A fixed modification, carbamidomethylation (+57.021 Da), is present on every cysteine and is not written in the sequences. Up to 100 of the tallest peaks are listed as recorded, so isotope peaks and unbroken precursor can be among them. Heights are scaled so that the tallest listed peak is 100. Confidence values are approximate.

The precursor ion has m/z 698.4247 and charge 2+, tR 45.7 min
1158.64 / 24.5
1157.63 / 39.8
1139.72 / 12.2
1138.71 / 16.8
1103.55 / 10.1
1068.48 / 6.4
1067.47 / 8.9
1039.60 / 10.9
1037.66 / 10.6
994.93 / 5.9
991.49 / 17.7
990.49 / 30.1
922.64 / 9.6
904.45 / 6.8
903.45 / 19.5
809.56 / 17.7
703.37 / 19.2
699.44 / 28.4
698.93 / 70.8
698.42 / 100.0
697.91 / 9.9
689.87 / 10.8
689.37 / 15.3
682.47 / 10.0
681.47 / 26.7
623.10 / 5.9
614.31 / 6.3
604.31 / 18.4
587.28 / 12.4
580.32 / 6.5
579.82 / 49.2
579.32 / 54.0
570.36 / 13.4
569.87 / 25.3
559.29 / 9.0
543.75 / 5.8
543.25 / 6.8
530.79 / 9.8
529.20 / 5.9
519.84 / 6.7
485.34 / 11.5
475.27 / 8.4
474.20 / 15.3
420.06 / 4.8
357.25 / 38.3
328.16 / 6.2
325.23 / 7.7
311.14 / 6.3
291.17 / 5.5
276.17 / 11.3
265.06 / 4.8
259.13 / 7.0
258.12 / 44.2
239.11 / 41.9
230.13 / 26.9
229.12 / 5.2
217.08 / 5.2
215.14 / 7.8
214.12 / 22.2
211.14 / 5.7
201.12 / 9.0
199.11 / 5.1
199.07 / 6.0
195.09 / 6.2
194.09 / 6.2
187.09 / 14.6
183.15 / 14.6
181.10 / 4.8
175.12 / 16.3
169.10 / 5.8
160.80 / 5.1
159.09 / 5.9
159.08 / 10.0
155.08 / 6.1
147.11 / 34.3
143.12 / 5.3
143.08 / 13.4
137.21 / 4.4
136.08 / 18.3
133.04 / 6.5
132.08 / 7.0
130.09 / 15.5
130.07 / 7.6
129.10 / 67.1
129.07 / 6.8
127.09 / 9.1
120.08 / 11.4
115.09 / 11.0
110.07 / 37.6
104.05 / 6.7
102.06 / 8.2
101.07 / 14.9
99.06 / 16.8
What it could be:
1) AWTDIKPVKPIK [secure, 99%]
Modifications: none
Calculated monoisotopic mass: 1394.8286 Da
Precursor error: +4.5 ppm
Backbone bonds with an ion: 8 of 11
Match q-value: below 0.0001
Protein: Microtubule-associated protein 6 (Map6, Q7TSJ2)
Protein positions: 436-447
Residues whose order the peaks leave open: A1-W2, P7-V8, P10-I11
Identified fragments: 147.11 is y_1, 357.25 is y_3, 485.34 is y_4, 681.47 is y_6, 809.56 is y_7, 922.64 is y_8, 1037.66 is y_9, 1138.71 is y_10, 569.87 is y_10²⁺, 258.12 is b_2, 474.20 is b_4, 587.28 is b_5, 1039.60 is b_9, 129.10 is y_1-H2O, 130.09 is y_1-NH3, 230.13 is a_2, 559.29 is a_5, 698.42 is precursor²⁺, 325.23 is internal KPV, 159.09 is W immonium, 259.13 is b_2+i, 570.36 is y_10²⁺+i, 682.47 is y_6+i, 698.93 is precursor²⁺+i, 1139.72 is y_10+i

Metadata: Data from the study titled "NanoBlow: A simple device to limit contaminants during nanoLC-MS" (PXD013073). Organism(s): Mus musculus. Recorded for this sample: material: brain tryptic digest; dose: 100 ng peptide injected. Enzymatic digestion was performed using trypsin. Tandem mass spectra were obtained on Q Exactive by means of HCD fragmentation.